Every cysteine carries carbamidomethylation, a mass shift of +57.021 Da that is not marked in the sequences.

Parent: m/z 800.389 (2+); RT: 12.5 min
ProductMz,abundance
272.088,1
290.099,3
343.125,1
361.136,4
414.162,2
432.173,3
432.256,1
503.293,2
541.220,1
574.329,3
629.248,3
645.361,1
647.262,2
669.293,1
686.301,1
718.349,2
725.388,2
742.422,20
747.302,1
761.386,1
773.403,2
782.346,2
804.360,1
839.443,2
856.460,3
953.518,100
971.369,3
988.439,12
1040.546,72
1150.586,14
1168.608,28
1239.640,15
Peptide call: SSDAAQSPNPAAASGIR (prob. 0.99)
Modified residues: none
Explained intensity: 91%
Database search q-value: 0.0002
Observed mass: 1598.763 Da
Residues the ladder does not order: S1-D3, S14-R17
Marked peaks: 272.088 b3-H2O | 290.099 b3 | 343.125 b4-H2O | 361.136 b4 | 414.162 b5-H2O | 432.173 b5 | 432.256 y4 | 503.293 y5 | 574.329 y6 | 629.248 b7-H2O | 645.361 y7 | 647.262 b7 | 725.388 y8-NH3 | 742.422 y8 | 839.443 y9-NH3 | 856.460 y9 | 953.518 y10 | 1040.546 y11 | 1150.586 y12-H2O | 1168.608 y12 | 1239.640 y13

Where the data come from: The origin of the sample is Polytomella sp. SAG 198.80. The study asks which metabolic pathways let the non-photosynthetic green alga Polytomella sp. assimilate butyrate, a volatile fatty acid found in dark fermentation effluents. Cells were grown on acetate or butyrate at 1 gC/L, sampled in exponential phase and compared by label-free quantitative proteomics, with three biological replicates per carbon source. Sample conditions: strain: SAG 198.80; material: cells; medium: HAP medium with acetate (1 gC/L); time: exponential growth phase. The peptides result from digestion with trypsin. Recorded on Q Exactive HF.